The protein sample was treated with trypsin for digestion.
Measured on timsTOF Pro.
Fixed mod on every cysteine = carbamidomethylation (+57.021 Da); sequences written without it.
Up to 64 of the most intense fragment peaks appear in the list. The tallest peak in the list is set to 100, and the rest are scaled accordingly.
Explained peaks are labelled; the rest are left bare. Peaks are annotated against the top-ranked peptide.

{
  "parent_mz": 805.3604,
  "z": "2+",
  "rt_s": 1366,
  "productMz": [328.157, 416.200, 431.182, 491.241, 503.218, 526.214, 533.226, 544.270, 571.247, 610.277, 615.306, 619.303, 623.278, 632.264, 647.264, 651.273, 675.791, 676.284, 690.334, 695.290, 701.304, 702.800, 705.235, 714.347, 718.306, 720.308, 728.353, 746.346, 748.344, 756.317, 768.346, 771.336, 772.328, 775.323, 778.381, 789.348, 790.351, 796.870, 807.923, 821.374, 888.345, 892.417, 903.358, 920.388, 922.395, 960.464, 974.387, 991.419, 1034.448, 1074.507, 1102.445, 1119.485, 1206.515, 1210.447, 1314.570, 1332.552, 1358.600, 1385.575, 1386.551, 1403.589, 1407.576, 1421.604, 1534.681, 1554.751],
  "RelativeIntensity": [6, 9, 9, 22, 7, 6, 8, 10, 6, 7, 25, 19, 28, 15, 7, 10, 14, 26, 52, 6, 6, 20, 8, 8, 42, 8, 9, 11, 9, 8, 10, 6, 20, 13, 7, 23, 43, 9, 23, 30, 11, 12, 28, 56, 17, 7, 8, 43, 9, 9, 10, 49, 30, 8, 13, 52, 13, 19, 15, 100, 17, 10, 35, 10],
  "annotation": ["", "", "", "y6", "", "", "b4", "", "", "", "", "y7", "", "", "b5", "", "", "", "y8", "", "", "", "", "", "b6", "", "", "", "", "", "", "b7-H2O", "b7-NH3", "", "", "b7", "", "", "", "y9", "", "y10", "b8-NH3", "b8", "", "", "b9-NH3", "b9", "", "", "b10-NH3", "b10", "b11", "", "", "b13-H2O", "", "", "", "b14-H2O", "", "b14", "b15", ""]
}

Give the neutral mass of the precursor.
1608.706 Da [(m/z − 1.00728) × 2].

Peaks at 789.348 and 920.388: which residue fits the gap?
Difference 131.040, in line with methionine (M) (residue mass 131.040).

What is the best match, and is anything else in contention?
FQEQNAAMAQSGSAIG (confidence 99%)